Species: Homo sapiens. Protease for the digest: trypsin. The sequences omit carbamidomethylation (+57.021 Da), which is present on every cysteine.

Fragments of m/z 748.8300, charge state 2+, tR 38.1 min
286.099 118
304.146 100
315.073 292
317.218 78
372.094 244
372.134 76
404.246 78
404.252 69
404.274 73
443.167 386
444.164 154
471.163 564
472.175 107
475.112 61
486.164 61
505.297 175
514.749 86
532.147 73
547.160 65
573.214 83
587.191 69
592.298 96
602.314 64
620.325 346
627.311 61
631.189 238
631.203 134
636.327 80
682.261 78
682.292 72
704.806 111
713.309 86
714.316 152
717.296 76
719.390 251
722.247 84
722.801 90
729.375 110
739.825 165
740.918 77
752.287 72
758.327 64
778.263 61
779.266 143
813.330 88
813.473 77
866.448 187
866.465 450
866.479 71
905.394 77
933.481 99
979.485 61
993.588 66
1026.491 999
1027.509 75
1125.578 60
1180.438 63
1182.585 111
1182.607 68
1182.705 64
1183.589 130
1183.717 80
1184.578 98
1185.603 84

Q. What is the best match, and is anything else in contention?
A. AY(ph)GVCFVDTSLGK (prob. 0.99)

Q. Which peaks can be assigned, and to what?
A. y3 317.218, y4 404.252, y5 505.297, y6 620.325, y7 719.390, y8 866.465, y9 1026.491, y11 1182.585, y12(2+) 713.309, b2 315.073, b3 372.094, b4 471.163, b5 631.189, b6 778.263, b10 1180.438, y6-18 602.314, a4 443.167, parent-18(2+) 739.825, y11 isotope 1183.589